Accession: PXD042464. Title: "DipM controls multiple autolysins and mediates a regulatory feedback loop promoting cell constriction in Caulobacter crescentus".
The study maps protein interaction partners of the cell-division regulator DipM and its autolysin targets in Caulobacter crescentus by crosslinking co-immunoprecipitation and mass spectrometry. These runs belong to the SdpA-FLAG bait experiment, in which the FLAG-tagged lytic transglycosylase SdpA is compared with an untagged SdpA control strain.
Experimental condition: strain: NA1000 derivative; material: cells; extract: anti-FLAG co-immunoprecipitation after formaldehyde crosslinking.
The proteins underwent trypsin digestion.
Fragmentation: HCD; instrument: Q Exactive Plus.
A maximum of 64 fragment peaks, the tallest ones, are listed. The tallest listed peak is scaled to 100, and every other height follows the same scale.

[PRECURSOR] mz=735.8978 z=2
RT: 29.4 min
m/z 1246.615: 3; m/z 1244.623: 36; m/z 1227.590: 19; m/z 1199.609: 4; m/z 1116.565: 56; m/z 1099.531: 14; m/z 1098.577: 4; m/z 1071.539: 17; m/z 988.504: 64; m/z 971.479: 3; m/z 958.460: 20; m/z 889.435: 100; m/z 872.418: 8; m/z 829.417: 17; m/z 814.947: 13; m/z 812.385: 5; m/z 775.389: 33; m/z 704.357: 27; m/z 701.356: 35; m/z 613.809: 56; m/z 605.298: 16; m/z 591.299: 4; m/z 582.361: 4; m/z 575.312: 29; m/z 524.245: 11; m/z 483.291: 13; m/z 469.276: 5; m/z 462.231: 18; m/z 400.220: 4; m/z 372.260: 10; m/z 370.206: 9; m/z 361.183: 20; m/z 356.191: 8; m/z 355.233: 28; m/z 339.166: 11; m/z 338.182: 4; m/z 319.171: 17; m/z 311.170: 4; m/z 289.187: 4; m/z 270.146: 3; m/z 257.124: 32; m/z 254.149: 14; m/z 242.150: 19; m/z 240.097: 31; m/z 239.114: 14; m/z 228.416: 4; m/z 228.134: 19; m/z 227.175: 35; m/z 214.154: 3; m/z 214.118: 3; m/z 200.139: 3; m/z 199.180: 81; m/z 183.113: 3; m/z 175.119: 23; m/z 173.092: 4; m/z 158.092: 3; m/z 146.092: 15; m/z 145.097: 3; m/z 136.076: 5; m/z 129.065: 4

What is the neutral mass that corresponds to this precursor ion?
The calculation (m/z − 1.00728) × 2 returns 1469.781 Da.

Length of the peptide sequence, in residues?
A total of 13 residues.

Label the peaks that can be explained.
889.435 (y8) | 199.180 (a2) | 988.504 (y9) | 1116.565 (y10) | 613.809 (y11-H2O²⁺) | 1244.623 (y11) | 227.175 (b2) | 775.389 (y7) | 257.124 (internal-QQ) | 575.312 (y5) | 355.233 (b3) | 704.357 (y6) | 175.119 (y1) | 361.183 (y3) | 242.150 (internal-IQ) | 228.134 (internal-QV) | 1227.590 (y11-NH3) | 462.231 (y4) | 1099.531 (y10-NH3) | 483.291 (b4) | 370.206 (internal-IQQ) | 872.418 (y8-NH3) | 356.191 (internal-QQV) | 469.276 (internal-IQQV) | 582.361 (b5) | 158.092 (y1-NH3) | 200.139 (internal-QV-CO) | 971.479 (y9-NH3) | 214.154 (internal-IQ-CO) | 214.118 (internal-VN)

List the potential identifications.
- IIQQVNAELTGER 99%

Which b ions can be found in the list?
b2, b3, b4 and b5.